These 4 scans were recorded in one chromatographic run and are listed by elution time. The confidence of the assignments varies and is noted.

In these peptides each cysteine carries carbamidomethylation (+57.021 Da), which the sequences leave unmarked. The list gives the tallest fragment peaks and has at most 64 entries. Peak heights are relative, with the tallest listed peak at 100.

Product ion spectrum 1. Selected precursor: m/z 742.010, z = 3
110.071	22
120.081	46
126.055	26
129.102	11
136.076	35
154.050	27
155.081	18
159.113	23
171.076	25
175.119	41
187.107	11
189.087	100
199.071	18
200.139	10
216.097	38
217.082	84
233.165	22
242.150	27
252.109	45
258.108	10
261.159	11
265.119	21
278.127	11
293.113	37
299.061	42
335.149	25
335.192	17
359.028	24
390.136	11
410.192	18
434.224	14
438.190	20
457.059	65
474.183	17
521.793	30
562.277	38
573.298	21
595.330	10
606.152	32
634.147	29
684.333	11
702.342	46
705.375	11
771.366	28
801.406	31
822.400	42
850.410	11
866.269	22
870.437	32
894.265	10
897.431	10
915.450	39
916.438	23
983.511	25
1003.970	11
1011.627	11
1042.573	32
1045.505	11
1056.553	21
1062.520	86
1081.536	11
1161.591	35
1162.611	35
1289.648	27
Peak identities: 335.192 -> y3 +TSK | 573.298 -> y5 +TH | 702.342 -> y6 +E | 801.406 -> y7 +V | 915.450 -> y8 +N | 1062.520 -> y9 +F | 1161.591 -> y10 +V | 1289.648 -> y11 +Q | 1003.970 -> y17 2+ | 217.082 -> b2 +SE | 129.102 -> y1-H2O | 684.333 -> y6-H2O | 1045.505 -> y9-NH3 | 199.071 -> b2-H2O | 189.087 -> a2 | 390.136 -> internal EEM | 474.183 -> internal ESQE | 110.071 -> imm(H) | 120.081 -> imm(F)
Proposed peptide: SESQEEMLQVFNVETHTSK isolated at M+1 [0.70]; SESQ(deam)EEMLQVFNVETHTSK [0.20]
The extra dalton could be deamidation or an isotope peak.
Organism: Homo sapiens

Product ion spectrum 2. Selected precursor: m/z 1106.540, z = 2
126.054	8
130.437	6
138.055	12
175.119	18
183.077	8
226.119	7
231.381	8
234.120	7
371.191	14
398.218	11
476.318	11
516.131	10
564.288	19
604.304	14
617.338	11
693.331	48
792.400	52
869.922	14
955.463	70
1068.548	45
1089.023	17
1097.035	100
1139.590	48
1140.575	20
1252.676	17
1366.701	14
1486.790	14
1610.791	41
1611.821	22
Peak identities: 175.119 -> y1 +R | 564.288 -> y4 +NQF | 693.331 -> y5 +E | 792.400 -> y6 +V | 955.463 -> y7 +Y | 1068.548 -> y8 +L | 1139.590 -> y9 +A | 1252.676 -> y10 +L | 1366.701 -> y11 +N | 1610.791 -> y13 +DE | 183.077 -> b2-H2O | 1097.035 -> parent-H2O 2+
Proposed peptide: EAGSQKDENLALYVENQFR isolated at M+1 [0.90]
Calculated monoisotopic mass: 2210.0604 Da
Backbone bonds with an ion: 10 of 18
Organism: Homo sapiens

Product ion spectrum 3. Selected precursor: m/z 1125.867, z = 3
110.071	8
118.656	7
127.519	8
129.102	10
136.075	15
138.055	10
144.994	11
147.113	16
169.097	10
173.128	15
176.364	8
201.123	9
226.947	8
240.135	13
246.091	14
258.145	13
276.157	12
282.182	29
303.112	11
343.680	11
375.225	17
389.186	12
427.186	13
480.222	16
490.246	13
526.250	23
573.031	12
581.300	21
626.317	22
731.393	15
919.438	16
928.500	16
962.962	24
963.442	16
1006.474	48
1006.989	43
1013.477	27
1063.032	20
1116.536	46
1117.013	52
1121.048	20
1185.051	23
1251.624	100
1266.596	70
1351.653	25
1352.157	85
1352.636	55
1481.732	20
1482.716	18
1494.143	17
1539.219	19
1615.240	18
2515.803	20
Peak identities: 147.113 -> y1 +K | 276.157 -> y2 +E | 375.225 -> y3 +V | 490.246 -> y4 +D | 731.393 -> y6 +LQ | 1251.624 -> y11 | 626.317 -> y11 2+ | 1481.732 -> y13 +TE | 919.438 -> y17 2+ | 962.962 -> y18 2+ +S | 1006.474 -> y19 2+ +S | 1063.032 -> y20 2+ +L | 1185.051 -> y22 2+ +ED | 1266.596 -> y23 2+ +Y | 1351.653 -> y25 2+ +GL | 1615.240 -> b30 2+ | 129.102 -> y1-H2O | 258.145 -> y2-H2O | 169.097 -> b2-H2O | 282.182 -> b3-H2O | 526.250 -> b5-NH3 | 173.128 -> internal SI-CO | 201.123 -> internal SI | 246.091 -> internal NM | 303.112 -> internal NMG | 110.071 -> imm(H) | 136.075 -> imm(Y)
Proposed peptide: VSIENMGLYEDLSSAGDITEPHSQALQDVEK [0.90]
Calculated monoisotopic mass: 3374.5824 Da
Backbone bonds with an ion: 14 of 30
Organism: Homo sapiens

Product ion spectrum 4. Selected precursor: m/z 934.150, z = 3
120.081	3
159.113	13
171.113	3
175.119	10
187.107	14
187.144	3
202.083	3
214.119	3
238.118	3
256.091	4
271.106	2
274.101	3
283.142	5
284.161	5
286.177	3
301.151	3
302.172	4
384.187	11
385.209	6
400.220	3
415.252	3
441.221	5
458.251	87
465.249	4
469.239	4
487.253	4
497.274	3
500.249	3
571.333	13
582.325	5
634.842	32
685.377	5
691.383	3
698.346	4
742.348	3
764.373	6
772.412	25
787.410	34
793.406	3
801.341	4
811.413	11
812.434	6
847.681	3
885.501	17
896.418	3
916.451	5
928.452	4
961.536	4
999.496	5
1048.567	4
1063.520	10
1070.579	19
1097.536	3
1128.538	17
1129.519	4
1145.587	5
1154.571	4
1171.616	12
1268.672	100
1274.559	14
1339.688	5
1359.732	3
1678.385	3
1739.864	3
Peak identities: 175.119 -> y1 +R | 458.251 -> y3 +PW | 571.333 -> y4 +I | 685.377 -> y5 +N | 772.412 -> y6 +S | 885.501 -> y7 +L | 1070.579 -> y9 +GQ | 1171.616 -> y10 +T | 1268.672 -> y11 +P | 634.842 -> y11 2+ | 691.383 -> y12 2+ +L | 187.107 -> b2 +SV | 286.177 -> b3 +V | 400.220 -> b4 +N | 487.253 -> b5 +S | 1145.587 -> b12 | 441.221 -> y3-NH3 | 469.239 -> b5-H2O | 582.325 -> b6-H2O | 1128.538 -> b12-NH3 | 159.113 -> a2 | 202.083 -> internal NS | 214.119 -> internal VN | 283.142 -> internal VNS-H2O | 284.161 -> internal SIT-H2O | 301.151 -> internal VNS | 302.172 -> internal SIT | 384.187 -> internal PTGQ | 497.274 -> internal PTGQL
Proposed peptide: SVVNSITGSSNVGDTLPTGQLSNIPWR isolated at M+1 [0.90]
Calculated monoisotopic mass: 2798.4199 Da
Backbone bonds with an ion: 15 of 26
Organism: Homo sapiens

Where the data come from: The specimen is from Homo sapiens. Cleavage enzyme: trypsin. The fragments were produced by HCD.